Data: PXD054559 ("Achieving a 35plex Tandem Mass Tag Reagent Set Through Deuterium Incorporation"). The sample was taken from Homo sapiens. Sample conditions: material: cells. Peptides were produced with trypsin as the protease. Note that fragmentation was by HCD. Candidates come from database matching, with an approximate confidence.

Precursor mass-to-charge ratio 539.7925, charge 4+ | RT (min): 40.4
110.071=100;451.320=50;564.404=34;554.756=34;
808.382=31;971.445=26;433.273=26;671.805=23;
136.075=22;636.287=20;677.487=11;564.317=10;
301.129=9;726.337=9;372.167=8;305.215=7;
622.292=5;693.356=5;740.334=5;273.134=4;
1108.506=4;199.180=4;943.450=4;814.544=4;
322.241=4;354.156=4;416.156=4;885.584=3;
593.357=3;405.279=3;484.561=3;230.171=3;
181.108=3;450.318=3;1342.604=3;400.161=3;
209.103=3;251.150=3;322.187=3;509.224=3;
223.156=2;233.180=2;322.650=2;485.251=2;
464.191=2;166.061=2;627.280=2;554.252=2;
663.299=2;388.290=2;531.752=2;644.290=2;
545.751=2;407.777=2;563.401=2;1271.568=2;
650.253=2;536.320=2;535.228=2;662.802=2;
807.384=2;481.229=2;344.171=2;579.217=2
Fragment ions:
  451.32 y1 +K(+304.21)
  564.40 y2 +I
  677.49 y3 +L
  814.54 y4 +H
  407.78 y4++
  885.58 y5 +A
  593.36 y7++ +HY
  433.27 b1 +(+304.21)-Q
  564.32 b2 +M
  693.36 b3 +E
  808.38 b4 +D
  971.45 b5 +Y
  1108.51 b6 +H
  554.76 b6++
  1271.57 b7 +Y
  636.29 b7++
  1342.60 b8 +A
  671.81 b8++
  740.33 b9++ +H
  545.75 b6-H2O++
  627.28 b7-H2O++
  662.80 b8-H2O++
  663.30 b8-NH3++
  405.28 a1
  536.32 a2
  943.45 a5
  181.11 internal-AH-CO
  209.10 internal-AH
  223.16 internal-HL-CO
  251.15 internal-HL
  273.13 internal-YH-CO
  301.13 internal-YH
  322.19 internal-AHL
  372.17 internal-HYA
  416.16 internal-DYH
  464.19 internal-YHY
  485.25 internal-YAHL
  509.22 internal-HYAH
  535.23 internal-YHYA
  579.22 internal-DYHY
  110.07 H immonium
  136.08 Y immonium
  305.22 cleaved tag
Ranked matches: {"(+304.21)-QMEDYHYAHLIK(+304.21)": 0.99}
Calculated monoisotopic mass: 2155.1381 Da; Share of listed intensity explained: 89%; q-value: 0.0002; From protein: Dedicator of cytokinesis protein 1 (DOCK1, Q14185); Location: 941-952; Measured neutral mass: 2155.141 Da